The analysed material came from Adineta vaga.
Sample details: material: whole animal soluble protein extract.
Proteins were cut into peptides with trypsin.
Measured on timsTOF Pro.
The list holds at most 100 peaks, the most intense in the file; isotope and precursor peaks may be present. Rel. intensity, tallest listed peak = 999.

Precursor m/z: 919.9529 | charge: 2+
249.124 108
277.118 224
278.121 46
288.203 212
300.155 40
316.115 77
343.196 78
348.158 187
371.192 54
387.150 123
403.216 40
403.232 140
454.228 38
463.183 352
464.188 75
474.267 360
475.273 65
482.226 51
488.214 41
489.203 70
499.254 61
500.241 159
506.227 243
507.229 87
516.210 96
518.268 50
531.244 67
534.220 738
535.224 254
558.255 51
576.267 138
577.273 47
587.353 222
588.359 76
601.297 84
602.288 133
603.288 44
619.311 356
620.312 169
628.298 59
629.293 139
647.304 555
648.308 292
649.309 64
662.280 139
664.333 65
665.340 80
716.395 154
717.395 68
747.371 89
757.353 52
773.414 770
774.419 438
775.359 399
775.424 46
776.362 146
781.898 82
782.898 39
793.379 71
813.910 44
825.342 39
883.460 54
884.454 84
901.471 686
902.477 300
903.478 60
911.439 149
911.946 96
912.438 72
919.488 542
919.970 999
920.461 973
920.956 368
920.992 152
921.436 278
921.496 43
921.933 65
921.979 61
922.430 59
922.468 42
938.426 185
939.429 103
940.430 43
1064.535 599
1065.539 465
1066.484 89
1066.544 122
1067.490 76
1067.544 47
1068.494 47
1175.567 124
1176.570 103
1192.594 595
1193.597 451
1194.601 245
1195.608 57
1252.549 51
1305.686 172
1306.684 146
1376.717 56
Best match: FEADAIQYQGEIADIR, secure
Mods: none; Backbone bonds with an ion: 13 of 15; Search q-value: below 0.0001; Measured neutral mass: 1837.891 Da; Order taken from the database: F1-E2, I15-R16
Annotation: a2 (249.124), b2 (277.118), b2 isotope (278.121), y2 (288.203), int. DAI (300.155), int. EAD (316.115), b3 (348.158), int. ADAI (371.192), int. EADA (387.150), y3 (403.232), b4 (463.183), b4 isotope (464.188), y4 (474.267), y4 isotope (475.273), a5 (506.227), a5 isotope (507.229), b5-H2O (516.210), b5 (534.220), b5 isotope (535.224), y5 (587.353), y5 isotope (588.359), a6 (619.311), a6 isotope (620.312), b6-H2O (629.293), b6 (647.304), b6 isotope (648.308), b6 2nd isotope (649.309), y6 (716.395), y6 isotope (717.395), a7 (747.371), b7-H2O (757.353), y7 (773.414), y7 isotope (774.419), b7 (775.359), y7 2nd isotope (775.424), b7 isotope (776.362), y14²⁺ (781.898), y8-H2O (883.460), y8-NH3 (884.454), y8 (901.471), y8 isotope (902.477), y8 2nd isotope (903.478), precursor-NH3²⁺ (911.439), precursor-NH3²⁺ isotope (911.946), b8 (938.426), b8 isotope (939.429), b8 2nd isotope (940.430), y9 (1064.535), y9 isotope (1065.539), b9 (1066.484), y9 2nd isotope (1066.544), b9 isotope (1067.490), y9 3rd isotope (1067.544), b9 2nd isotope (1068.494), y10-NH3 (1175.567), y10-NH3 isotope (1176.570), y10 (1192.594), y10 isotope (1193.597), y10 2nd isotope (1194.601), y10 3rd isotope (1195.608), b11 (1252.549), y11 (1305.686), y11 isotope (1306.684), y12 (1376.717)